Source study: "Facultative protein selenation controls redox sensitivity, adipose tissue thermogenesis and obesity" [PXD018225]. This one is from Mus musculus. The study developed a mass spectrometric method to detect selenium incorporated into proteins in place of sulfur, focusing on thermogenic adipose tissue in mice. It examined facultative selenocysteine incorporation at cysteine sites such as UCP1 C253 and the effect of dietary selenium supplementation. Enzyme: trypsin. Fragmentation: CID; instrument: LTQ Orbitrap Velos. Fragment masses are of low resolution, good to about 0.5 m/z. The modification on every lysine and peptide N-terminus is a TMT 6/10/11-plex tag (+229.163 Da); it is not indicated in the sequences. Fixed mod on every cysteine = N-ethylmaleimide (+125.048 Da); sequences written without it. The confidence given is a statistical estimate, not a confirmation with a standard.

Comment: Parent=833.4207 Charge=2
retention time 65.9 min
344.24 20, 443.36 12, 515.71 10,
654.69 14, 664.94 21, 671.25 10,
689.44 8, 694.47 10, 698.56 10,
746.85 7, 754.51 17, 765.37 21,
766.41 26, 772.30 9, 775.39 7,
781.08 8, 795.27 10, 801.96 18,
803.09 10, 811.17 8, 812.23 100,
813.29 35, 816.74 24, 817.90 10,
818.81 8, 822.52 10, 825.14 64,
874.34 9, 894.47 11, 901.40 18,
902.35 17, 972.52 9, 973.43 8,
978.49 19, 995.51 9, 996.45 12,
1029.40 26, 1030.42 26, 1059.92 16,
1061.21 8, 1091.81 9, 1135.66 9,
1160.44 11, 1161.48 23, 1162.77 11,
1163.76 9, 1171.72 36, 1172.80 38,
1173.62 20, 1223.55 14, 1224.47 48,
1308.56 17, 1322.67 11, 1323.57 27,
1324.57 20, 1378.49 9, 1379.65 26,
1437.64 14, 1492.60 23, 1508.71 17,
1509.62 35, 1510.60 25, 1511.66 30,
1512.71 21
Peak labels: y6 at 694.47, y7 at 765.37, y8 at 894.47, y9 at 995.51, y10 at 1223.55, y11 at 1322.67, b1 at 344.24, b2 at 443.36, b3 at 671.25, b4 at 772.30, b5 at 901.40, b6 at 972.52, b7 at 1029.40, b8 at 1160.44, b10 at 1378.49, y9-NH3 at 978.49, b4-H2O at 754.51
Leading candidate: NVCTEAGMFAIR, 0.99
Modified residues: only the fixed ones; Intensity explained: 20%; Cleavages seen: 9 of 11; Protein match: 26S proteasome regulatory subunit 10B (Psmc6, P62334); Position in protein: 345-356